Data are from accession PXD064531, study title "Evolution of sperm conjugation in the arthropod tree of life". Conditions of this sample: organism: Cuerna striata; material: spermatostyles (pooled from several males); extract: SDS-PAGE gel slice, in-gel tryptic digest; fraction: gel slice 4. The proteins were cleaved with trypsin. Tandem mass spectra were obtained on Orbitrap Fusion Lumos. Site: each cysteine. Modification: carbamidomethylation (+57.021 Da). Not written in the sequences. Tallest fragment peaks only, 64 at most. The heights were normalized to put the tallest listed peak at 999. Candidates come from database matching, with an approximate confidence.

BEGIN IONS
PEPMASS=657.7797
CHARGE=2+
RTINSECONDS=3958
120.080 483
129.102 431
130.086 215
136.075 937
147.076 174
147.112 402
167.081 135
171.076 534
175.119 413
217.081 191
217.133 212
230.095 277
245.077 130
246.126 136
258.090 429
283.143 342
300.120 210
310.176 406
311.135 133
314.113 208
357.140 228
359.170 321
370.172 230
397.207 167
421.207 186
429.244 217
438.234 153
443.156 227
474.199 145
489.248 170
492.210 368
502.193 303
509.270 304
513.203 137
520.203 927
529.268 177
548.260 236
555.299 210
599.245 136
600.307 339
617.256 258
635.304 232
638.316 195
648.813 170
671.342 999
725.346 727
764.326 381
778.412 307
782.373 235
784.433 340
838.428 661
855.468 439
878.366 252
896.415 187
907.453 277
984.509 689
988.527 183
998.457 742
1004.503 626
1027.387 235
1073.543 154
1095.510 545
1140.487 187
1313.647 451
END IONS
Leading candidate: SSDENFDEIMK
Conf.: 0.90
Mods: none | Intensity explained: 12% | Backbone bonds with an ion: 5 of 10 | Protein: Fatty acid-binding protein, muscle (g.19234, A0A1B6FBH7) | Neutral mass: 1313.545 Da | Termini: one end was not made by the enzyme
Matched peaks: immonium F = 120.080, y1-H2O = 129.102, y1-NH3 = 130.086, a2 = 147.076, y1 = 147.112, y5 = 635.304, y6 = 782.373, y7 = 896.415, y9 = 1140.487